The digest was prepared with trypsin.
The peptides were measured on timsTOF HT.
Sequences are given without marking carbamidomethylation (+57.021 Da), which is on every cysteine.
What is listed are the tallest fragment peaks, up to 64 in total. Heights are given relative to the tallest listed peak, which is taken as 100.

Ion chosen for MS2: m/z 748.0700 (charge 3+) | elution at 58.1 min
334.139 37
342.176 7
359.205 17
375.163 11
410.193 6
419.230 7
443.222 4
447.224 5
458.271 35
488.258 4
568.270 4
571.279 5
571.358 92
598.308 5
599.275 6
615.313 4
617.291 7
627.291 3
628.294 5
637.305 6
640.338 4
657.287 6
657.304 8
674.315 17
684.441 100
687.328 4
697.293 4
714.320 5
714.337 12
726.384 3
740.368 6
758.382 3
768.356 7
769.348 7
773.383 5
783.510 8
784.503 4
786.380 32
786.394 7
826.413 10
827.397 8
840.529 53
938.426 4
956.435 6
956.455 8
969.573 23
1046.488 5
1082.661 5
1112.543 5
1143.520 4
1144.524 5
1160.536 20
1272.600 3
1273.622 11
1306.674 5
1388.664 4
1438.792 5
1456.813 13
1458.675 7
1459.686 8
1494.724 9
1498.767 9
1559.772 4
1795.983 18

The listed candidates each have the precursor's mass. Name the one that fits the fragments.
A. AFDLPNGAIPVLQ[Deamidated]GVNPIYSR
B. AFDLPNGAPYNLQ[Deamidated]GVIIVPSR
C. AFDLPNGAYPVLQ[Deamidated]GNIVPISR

The answer is B.

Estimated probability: 99%
Ion assignments: y(6) = 684.441, y(5) = 571.358, y(8) = 840.529, b(3) = 334.139, y(4) = 458.271, b(8) = 786.380, y(9) = 969.573, b(11) = 1160.536, y(17) = 1795.983, internal PYNLQ[Deamidated]G = 674.315, y(3) = 359.205, y(13) = 1456.813, b(12) = 1273.622, b(14) = 1459.686, y(7) = 783.510, y(3)-NH3 = 342.176, internal PYNLQ[Deamidated] = 617.291, b(8)-NH3 = 769.348, a(4) = 419.230, y(10) = 1082.661, b(4) = 447.224, y(13)-H2O = 1438.792, b(10) = 1046.488, b(11)-NH3 iso1 = 1144.524, b(11)-NH3 = 1143.520, a(8) = 758.382